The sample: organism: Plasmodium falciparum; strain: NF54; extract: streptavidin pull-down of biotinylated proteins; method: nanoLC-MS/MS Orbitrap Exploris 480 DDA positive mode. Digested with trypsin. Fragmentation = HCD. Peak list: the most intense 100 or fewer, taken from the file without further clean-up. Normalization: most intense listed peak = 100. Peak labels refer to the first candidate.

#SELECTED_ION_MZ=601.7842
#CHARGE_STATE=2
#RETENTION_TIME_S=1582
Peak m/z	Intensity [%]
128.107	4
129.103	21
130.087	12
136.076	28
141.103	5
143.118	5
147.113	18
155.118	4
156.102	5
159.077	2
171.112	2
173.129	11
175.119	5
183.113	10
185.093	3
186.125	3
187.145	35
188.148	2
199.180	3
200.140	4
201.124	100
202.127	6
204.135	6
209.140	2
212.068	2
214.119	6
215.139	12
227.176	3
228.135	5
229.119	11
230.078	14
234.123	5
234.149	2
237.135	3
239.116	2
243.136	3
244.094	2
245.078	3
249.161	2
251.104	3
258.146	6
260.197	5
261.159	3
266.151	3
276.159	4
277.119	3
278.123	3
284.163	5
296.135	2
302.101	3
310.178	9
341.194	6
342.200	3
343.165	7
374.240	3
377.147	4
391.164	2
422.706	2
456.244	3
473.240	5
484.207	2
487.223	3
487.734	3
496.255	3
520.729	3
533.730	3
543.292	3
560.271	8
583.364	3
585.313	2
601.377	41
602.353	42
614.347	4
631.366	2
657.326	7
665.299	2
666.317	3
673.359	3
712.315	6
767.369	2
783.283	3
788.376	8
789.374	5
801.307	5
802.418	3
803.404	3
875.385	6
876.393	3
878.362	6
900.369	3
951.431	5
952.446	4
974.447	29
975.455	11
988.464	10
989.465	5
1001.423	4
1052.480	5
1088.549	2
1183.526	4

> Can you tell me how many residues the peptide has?
It has 10 residues.

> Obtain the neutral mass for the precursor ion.
That works out to 1201.554 Da: (m/z − 1.00728) × 2.

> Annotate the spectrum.
- 201.124: a2
- 974.447: y8
- 136.076: imm(Y)
- 129.103: y1-H2O
- 147.113: y1
- 130.087: y1-NH3
- 229.119: b2
- 975.455: y8 isotope
- 310.178: y2
- 560.271: y4
- 875.385: b8-H2O
- 202.127: a2 isotope
- 258.146: a3
- 712.315: b7-H2O
- 473.240: y3
- 302.101: int. GDE
- 487.734: y8++
- 673.359: y5
- 876.393: b8-H2O isotope

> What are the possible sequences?
DIGDEISYYK, confident, 99%

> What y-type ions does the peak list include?
y1, y2, y3, y4, y5 and y8.

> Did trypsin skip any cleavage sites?
No.

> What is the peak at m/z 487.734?
What appears at m/z 487.734 is y8++, namely the last 8 residues (GDEISYYK), charge 2+.

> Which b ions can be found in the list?
b2.